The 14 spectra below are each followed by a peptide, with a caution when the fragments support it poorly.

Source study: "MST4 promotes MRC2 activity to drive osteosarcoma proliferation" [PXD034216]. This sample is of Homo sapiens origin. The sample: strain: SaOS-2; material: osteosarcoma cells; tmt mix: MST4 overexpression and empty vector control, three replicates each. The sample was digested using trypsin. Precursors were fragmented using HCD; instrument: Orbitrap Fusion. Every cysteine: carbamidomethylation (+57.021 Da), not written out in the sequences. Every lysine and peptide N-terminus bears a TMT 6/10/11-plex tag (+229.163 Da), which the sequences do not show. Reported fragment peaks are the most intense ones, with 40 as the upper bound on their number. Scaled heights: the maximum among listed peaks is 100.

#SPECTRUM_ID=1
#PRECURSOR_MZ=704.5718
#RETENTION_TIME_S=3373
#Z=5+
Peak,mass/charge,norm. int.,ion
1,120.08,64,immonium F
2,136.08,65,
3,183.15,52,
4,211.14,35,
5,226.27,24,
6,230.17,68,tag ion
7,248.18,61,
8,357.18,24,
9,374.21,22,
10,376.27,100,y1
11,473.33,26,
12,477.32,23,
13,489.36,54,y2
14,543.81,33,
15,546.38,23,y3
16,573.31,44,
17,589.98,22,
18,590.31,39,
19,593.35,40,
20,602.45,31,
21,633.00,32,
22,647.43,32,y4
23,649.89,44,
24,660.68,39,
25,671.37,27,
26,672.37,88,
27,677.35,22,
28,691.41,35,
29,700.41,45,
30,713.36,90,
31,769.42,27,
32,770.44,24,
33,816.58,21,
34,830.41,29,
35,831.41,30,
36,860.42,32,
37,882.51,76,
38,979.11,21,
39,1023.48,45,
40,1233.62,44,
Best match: QFAPIHAEAPEFM(ox)EMSVEQEILVTGIK - long shot; or QFAPIHAEAPEFMEM(ox)SVEQEILVTGIK - long shot
The site of the modification is ambiguous.
Precursor neutral mass: 3517.823 Da

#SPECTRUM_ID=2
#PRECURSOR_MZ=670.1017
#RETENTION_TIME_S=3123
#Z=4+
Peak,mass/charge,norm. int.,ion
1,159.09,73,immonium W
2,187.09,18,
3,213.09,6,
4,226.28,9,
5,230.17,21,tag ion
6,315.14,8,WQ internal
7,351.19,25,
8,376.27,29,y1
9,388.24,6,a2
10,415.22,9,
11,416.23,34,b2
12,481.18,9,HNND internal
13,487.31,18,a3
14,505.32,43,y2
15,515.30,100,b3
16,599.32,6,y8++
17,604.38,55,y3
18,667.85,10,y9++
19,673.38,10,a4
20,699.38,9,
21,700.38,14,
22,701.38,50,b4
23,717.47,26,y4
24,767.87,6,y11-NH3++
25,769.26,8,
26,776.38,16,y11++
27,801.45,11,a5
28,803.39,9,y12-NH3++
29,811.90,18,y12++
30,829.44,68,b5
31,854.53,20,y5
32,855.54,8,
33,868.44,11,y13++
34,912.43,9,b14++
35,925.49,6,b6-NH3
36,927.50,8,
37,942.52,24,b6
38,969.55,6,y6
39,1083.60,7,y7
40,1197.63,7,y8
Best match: GEVWQLLAGCHNNDHLVEK - near certain
PTMs: only the fixed ones | Theoretical neutral mass: 2676.3848 Da | From protein: Rab GTPase-activating protein 1 (RABGAP1, Q9Y3P9) | Precursor neutral mass: 2676.378 Da

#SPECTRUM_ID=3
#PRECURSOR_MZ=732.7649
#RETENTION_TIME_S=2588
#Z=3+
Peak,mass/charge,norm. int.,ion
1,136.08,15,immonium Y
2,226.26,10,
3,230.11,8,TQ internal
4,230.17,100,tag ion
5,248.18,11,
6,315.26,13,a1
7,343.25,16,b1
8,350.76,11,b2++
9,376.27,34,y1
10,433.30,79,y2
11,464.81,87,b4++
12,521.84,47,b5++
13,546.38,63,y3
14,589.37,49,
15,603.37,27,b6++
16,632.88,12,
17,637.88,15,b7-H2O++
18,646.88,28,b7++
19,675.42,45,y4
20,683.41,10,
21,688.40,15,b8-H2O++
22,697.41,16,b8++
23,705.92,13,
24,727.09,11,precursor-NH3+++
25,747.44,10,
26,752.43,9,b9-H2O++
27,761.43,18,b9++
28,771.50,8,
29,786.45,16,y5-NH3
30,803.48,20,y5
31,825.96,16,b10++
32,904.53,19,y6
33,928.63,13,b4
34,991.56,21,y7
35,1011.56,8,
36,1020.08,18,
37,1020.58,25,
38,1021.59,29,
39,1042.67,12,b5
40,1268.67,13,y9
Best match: IKLDNYSTQELGK - near certain
PTMs: only the fixed ones | Theoretical neutral mass: 2195.2770 Da | From protein: 5'-nucleotidase (NT5E, P21589) | Precursor neutral mass: 2195.273 Da

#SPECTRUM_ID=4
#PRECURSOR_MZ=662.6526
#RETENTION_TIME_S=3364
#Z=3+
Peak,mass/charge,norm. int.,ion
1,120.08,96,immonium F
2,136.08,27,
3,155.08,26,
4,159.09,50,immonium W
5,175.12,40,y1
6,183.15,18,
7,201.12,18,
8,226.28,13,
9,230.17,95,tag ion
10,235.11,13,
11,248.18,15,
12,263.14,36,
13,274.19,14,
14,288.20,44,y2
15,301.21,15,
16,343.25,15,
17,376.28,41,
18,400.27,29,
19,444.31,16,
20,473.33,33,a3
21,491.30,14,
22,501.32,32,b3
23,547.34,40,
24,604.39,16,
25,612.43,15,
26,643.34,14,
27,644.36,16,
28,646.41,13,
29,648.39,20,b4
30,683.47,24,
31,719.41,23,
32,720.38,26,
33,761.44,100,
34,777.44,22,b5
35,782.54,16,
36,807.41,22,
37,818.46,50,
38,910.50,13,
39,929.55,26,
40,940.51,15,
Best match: TGLFEWDNDFEDIR - very likely
PTMs: only the fixed ones | Theoretical neutral mass: 1984.9370 Da | From protein: Wings apart-like protein homolog (WAPL, Q7Z5K2) | Precursor neutral mass: 1984.936 Da

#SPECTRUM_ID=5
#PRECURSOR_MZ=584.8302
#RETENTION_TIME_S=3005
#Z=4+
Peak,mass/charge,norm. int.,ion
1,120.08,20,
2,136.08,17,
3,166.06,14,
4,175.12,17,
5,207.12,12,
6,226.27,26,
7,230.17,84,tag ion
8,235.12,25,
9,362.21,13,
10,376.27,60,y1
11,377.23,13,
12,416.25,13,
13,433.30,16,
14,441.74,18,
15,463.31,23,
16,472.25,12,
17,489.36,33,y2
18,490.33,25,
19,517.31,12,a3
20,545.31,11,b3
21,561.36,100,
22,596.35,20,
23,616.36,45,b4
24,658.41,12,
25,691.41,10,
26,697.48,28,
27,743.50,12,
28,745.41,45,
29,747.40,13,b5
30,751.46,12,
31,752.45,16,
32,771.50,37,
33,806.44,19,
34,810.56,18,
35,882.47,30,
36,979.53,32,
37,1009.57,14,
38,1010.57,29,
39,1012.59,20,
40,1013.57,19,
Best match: DISAMEEEKDQLIK - very likely
PTMs: only the fixed ones | Theoretical neutral mass: 2335.2913 Da | From protein: Intraflagellar transport protein 81 homolog (IFT81, Q8WYA0) | Precursor neutral mass: 2335.292 Da

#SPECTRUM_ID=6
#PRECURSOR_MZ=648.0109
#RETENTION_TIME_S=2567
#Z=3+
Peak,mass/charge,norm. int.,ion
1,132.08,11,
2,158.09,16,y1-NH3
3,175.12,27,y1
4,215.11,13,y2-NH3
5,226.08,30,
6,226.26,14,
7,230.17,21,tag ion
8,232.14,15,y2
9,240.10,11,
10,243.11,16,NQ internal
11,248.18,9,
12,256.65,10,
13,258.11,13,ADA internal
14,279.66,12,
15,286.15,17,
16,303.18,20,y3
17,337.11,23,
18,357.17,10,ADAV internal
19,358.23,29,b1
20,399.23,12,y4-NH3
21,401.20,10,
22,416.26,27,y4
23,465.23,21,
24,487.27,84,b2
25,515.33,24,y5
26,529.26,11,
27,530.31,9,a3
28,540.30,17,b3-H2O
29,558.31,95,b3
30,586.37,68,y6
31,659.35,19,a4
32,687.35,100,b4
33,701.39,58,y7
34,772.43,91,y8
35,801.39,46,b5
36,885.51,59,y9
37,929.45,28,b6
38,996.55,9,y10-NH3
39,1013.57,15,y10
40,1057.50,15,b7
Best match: QEAENQQLADAVLAGR - near certain
PTMs: only the fixed ones | Theoretical neutral mass: 1941.0119 Da | From protein: Polyamine-modulated factor 1 (PMF1, Q6P1K2) | Precursor neutral mass: 1941.011 Da

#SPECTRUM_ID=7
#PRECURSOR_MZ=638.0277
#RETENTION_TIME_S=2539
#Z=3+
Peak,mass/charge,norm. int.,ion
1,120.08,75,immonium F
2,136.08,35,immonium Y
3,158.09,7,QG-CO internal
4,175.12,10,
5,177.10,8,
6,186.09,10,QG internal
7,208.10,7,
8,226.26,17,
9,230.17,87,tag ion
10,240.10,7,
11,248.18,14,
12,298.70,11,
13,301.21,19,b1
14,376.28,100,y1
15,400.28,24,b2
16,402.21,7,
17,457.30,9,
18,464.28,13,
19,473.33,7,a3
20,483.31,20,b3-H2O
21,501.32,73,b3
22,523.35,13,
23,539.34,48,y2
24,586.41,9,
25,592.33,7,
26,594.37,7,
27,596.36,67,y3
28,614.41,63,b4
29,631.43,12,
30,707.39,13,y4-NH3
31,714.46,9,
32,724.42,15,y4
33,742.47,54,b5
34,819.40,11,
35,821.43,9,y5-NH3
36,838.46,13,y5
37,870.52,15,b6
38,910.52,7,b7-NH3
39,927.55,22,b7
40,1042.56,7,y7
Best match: AVTLQQGFNQGYK - near certain
PTMs: only the fixed ones | Theoretical neutral mass: 1911.0620 Da | From protein: Protein YAE1 homolog (YAE1, Q9NRH1) | Precursor neutral mass: 1911.061 Da

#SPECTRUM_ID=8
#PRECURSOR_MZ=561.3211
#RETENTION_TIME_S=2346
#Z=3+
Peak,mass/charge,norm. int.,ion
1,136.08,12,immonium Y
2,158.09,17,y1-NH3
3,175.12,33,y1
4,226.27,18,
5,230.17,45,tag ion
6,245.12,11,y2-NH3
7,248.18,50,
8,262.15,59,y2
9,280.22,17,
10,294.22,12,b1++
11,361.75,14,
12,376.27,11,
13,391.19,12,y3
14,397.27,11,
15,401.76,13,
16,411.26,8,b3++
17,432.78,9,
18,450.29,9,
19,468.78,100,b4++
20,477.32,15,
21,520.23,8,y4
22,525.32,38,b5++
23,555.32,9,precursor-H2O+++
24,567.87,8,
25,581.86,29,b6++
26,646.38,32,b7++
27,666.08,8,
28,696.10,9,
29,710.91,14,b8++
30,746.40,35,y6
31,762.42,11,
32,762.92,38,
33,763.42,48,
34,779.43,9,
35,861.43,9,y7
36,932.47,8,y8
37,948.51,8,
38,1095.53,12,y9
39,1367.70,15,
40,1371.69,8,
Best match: KYADLLEESR - near certain
PTMs: only the fixed ones | Theoretical neutral mass: 1680.9452 Da | From protein: Gamma-taxilin (TXLNG, Q9NUQ3) | Precursor neutral mass: 1680.941 Da

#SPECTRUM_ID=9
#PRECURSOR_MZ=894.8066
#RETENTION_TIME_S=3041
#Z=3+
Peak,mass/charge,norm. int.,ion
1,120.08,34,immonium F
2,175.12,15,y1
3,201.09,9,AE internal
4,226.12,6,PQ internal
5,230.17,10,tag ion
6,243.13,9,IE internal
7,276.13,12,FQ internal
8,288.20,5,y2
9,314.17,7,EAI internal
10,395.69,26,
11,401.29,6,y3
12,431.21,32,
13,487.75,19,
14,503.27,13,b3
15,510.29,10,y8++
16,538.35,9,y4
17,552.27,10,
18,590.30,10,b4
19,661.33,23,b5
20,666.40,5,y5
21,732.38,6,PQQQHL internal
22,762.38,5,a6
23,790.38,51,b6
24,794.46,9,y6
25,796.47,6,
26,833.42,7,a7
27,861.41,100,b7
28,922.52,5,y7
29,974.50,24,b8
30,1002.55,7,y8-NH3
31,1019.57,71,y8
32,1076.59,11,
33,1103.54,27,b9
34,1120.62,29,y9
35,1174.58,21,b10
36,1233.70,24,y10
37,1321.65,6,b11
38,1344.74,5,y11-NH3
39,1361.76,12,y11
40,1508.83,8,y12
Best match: ASDSAEAIEAFQLTPQQQHLIR - near certain
PTMs: only the fixed ones | Theoretical neutral mass: 2681.3976 Da | From protein: E3 ubiquitin-protein ligase UHRF2 (UHRF2, Q96PU4) | Precursor neutral mass: 2681.398 Da

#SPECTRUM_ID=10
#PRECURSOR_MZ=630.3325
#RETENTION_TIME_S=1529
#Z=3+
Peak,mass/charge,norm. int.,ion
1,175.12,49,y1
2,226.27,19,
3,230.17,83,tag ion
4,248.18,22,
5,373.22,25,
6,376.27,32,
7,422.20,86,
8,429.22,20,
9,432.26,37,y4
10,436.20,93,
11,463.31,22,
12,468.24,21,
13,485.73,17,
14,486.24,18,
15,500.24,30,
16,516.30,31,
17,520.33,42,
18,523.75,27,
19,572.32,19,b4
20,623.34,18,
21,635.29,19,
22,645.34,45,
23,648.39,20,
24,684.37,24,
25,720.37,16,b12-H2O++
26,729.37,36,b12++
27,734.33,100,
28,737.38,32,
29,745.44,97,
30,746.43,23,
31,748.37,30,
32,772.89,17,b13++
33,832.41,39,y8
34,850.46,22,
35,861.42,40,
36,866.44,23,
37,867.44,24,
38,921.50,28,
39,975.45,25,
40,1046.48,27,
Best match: TGPSLSERPTSDSVAR - very likely
PTMs: only the fixed ones | Theoretical neutral mass: 1887.9853 Da | From protein: Ras association domain-containing protein 8 (RASSF8, Q8NHQ8) | Precursor neutral mass: 1887.976 Da

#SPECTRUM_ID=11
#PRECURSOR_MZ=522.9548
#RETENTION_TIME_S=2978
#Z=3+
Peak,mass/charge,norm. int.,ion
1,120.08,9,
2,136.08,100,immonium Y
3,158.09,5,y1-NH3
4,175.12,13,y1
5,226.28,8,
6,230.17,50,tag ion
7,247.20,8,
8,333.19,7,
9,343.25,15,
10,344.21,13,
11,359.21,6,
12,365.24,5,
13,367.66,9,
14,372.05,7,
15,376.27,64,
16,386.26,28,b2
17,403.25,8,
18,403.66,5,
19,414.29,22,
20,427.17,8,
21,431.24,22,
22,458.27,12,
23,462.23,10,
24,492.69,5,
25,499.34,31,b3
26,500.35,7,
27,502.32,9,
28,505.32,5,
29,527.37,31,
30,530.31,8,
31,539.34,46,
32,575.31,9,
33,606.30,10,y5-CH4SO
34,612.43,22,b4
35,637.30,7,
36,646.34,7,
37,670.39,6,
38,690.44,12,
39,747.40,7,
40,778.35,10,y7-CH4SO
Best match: GVLLLGDAYNM(ox)R - very likely
PTMs: oxidation on M11 | Theoretical neutral mass: 1565.8439 Da | From protein: Squalene monooxygenase (SQLE, Q14534) | Precursor neutral mass: 1565.843 Da

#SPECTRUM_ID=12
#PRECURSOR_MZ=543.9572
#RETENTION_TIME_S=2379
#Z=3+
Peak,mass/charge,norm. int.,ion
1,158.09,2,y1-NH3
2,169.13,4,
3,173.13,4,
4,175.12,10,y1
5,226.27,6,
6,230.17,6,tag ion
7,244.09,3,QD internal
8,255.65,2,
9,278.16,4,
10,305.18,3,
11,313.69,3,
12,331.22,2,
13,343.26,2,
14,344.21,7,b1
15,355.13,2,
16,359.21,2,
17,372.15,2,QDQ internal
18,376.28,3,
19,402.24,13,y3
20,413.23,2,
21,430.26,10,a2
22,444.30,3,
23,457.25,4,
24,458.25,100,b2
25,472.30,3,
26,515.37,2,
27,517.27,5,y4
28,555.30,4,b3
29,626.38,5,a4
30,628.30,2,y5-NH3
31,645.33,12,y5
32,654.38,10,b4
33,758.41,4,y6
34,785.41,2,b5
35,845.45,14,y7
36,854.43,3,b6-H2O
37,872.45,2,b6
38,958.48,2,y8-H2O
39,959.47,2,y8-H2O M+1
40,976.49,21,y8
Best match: NNPVMSLQDQVR - near certain
PTMs: only the fixed ones | Theoretical neutral mass: 1628.8507 Da | From protein: Heparan sulfate 2-O-sulfotransferase 1 (HS2ST1, Q7LGA3) | Precursor neutral mass: 1628.850 Da

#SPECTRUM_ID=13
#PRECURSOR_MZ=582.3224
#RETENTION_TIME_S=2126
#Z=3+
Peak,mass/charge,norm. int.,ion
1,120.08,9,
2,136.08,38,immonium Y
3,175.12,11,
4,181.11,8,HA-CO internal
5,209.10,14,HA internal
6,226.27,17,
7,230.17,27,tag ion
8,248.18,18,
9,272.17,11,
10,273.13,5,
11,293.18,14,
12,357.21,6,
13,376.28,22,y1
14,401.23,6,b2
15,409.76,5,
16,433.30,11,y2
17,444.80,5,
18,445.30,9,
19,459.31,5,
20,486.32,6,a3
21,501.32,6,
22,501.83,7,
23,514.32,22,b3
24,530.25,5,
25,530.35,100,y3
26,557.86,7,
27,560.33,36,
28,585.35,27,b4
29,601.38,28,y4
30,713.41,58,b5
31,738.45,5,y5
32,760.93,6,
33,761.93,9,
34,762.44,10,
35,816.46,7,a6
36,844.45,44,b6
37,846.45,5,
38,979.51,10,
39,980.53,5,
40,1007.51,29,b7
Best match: GNIAQMYHAPGK - near certain
PTMs: only the fixed ones | Theoretical neutral mass: 1743.9496 Da | From protein: Periodic tryptophan protein 2 homolog (PWP2, Q15269) | Precursor neutral mass: 1743.945 Da

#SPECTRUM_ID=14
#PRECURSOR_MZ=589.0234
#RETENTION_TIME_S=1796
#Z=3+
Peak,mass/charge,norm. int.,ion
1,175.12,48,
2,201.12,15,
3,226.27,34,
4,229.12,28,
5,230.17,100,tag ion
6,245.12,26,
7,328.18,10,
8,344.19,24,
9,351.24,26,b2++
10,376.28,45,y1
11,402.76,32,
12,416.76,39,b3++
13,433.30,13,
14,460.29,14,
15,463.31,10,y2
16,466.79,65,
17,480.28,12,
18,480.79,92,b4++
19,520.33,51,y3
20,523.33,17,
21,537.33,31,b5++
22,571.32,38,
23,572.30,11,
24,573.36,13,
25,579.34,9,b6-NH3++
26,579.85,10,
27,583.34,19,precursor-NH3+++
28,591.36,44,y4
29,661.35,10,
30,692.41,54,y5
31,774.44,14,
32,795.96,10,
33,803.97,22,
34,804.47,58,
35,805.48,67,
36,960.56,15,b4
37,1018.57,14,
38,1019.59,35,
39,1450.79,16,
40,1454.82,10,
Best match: KNMQLTAGSK - near certain
PTMs: only the fixed ones | Theoretical neutral mass: 1764.0536 Da | From protein: Pre-mRNA-splicing factor SPF27 (BCAS2, O75934) | Precursor neutral mass: 1764.048 Da